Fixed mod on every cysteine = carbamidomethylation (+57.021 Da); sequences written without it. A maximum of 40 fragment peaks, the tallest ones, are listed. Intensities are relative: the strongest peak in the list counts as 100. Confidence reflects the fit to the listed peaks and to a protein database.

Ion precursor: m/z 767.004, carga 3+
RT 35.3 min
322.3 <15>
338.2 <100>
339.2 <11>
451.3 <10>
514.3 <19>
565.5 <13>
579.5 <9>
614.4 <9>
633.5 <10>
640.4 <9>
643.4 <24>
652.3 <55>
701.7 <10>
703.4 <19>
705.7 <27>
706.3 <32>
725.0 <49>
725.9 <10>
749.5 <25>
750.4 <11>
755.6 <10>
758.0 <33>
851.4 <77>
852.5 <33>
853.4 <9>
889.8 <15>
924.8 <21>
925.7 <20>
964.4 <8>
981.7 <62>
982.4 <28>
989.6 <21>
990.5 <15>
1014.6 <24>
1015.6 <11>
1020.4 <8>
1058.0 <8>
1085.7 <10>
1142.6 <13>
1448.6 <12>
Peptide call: IAHEYMCDHGAYPSTLDYR - 99%
Formula: C100H143N27O32S2
Bond coverage: 9 of 18
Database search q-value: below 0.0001
Source protein: Methionine aminopeptidase (map, U1EVP3)
Residues: 78-96
Protein's organism: Cutibacterium granulosum
Labelled peaks:
322.3 <15> <b3>
338.2 <100> <y2>
339.2 <11> <?>
451.3 <10> <b4>
514.3 <19> <?>
565.5 <13> <?>
579.5 <9> <b9++>
614.4 <9> <b5>
633.5 <10> <?>
640.4 <9> <y11++>
643.4 <24> <b11++>
652.3 <55> <?>
701.7 <10> <?>
703.4 <19> <?>
705.7 <27> <y17+++>
706.3 <32> <?>
725.0 <49> <b12++>
725.9 <10> <?>
749.5 <25> <?>
750.4 <11> <?>
755.6 <10> <?>
758.0 <33> <?>
851.4 <77> <y7>
852.5 <33> <y7 M+1>
853.4 <9> <?>
889.8 <15> <?>
924.8 <21> <y15++>
925.7 <20> <?>
964.4 <8> <?>
981.7 <62> <b17++>
982.4 <28> <?>
989.6 <21> <y16++>
990.5 <15> <?>
1014.6 <24> <y8>
1015.6 <11> <y8 M+1>
1020.4 <8> <b8>
1058.0 <8> <y17++>
1085.7 <10> <?>
1142.6 <13> <y10>
1448.6 <12> <b12>

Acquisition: Species: Cutibacterium granulosum DSM 20700. Peptides were produced with trypsin as the protease. Fragmentation: CID; instrument: Orbitrap Fusion Lumos. Expect fragment mass errors of up to 0.5 m/z.